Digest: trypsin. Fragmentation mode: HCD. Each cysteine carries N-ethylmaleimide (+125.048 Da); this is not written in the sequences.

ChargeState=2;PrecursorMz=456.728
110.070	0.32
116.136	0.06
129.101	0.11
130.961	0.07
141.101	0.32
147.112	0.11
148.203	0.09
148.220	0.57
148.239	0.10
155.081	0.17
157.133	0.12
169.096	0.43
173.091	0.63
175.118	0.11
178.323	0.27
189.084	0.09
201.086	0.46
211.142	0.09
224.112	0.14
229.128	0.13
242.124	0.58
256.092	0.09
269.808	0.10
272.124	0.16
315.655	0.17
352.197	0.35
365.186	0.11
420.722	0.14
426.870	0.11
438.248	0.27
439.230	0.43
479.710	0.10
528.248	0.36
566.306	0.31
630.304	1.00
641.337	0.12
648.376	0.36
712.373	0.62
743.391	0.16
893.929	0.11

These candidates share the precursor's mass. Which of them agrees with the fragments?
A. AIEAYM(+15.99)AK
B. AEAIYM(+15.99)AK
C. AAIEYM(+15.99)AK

AEAIYM(+15.99)AK, listed as B. Matching the b and y ions to the spectrum gives 3 for A, 7 for B and 3 for C.

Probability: 0.99
Assignments:
- 129.101: y1-H2O
- 147.112: y1
- 173.091: a2
- 201.086: b2
- 272.124: b3
- 365.186: y3
- 528.248: y4
- 641.337: y5
- 648.376: y6-CH4SO
- 712.373: y6